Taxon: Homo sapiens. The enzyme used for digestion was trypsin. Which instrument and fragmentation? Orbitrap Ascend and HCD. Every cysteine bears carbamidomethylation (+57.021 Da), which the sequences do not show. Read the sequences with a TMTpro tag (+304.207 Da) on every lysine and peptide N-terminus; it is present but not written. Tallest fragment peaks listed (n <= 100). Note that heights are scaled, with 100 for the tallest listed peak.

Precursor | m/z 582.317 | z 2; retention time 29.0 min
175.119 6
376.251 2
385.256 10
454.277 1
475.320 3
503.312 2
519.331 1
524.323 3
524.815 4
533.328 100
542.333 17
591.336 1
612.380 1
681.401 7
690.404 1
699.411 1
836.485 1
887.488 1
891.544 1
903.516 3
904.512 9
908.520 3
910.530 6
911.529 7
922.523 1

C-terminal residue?
R = arginine.

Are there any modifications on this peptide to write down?
Yes: phosphorylation on S4.

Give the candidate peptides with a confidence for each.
{"AVHS[Phospho]PIR": "secure, 99%"}

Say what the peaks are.
p-H3PO4++ at 533.328; y3+ at 385.256; b4-H3PO4+ at 681.401; y1+ at 175.119; b2+ at 475.320; b1+ at 376.251; b3+ at 612.380; y5-H3PO4+ at 591.336; y4-H3PO4+ at 454.277; y6-H3PO4+ at 690.404; b6-H3PO4+ at 891.544